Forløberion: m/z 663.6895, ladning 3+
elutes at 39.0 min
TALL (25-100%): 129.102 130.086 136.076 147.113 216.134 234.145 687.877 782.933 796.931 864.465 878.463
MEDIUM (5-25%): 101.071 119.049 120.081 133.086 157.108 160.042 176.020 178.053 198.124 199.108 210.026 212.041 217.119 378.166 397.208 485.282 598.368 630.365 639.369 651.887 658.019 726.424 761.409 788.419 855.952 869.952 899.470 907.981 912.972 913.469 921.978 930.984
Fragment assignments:
y1 147.113
y2 234.145
y3 397.208
y3(2+) 199.108
b4 485.282
b5 598.368
b6 726.424
b10(2+) 630.365
b11(2+) 687.877
b12(2+) 761.409
b13(2+) 796.931
b14(2+) 878.463
b15(2+) 921.978
y1-H2O 129.102
y1-NH3 130.086
y2-H2O 216.134
y2-NH3 217.119
y15-H2O(2+) 907.981
b13-NH3(2+) 788.419
b14-NH3(2+) 869.952
b15-H2O(2+) 912.972
b15-NH3(2+) 913.469
p-NH3(3+) 658.019
Imm-Q 101.071
Imm-F 120.081
Imm-Y 136.076
Peptide: RQLSLQTYIRDFAYSK
Conf.: 99%
Also possible: none
Formula: C90H141N25O26; Precursor error: -0.6 ppm

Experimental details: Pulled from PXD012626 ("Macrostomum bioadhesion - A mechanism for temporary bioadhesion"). organism=Macrostomum lignano. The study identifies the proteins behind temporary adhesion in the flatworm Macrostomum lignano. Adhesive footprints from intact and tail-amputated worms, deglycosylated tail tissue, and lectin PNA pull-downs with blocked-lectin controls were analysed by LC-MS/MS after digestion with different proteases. Recorded for this sample: strain: DV1; material: adhesive footprints. Peptides were produced with trypsin as the protease. Fragment spectra were generated by HCD and measured on Q Exactive.